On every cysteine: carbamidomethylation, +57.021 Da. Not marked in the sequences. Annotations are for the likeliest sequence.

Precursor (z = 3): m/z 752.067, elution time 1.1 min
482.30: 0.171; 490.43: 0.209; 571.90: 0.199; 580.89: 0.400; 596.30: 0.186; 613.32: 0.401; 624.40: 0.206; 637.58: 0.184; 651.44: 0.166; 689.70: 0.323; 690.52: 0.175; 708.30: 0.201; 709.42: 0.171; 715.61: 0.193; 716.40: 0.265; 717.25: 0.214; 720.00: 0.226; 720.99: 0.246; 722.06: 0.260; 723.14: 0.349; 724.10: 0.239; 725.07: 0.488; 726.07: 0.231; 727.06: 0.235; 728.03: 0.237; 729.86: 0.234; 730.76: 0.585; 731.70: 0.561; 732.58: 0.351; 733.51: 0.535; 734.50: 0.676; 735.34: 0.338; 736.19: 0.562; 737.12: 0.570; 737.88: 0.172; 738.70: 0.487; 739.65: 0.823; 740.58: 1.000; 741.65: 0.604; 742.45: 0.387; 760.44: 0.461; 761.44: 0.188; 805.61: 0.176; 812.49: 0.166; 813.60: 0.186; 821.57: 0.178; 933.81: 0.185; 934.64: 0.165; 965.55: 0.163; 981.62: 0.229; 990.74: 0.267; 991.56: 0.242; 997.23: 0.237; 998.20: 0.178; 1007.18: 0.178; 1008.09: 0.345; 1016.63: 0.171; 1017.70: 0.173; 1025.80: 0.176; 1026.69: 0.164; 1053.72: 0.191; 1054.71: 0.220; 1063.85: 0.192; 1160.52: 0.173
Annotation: 596.30 b6-NH3; 613.32 b6; 624.40 y6; 734.50 b15^2; 760.44 b7; 761.44 b7 isotope; 821.57 y16^2; 990.74 b19^2; 1007.18 y20^2; 1054.71 y10 or b21^2; 1063.85 y21^2
Rank 1: KLNSAVFPSAQGGPLM[Dioxidation]HVIAGK (85%)
Share of listed intensity explained: 17%
Cleavages seen: 7 of 21
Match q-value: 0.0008
Neutral mass: 2253.179 Da

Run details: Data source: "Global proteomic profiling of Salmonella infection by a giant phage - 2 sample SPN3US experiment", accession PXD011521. Proteins were subjected to digestion with trypsin. The mass spectrometer was LTQ Orbitrap Velos. The fragment scans are low resolution (about ±0.5 m/z).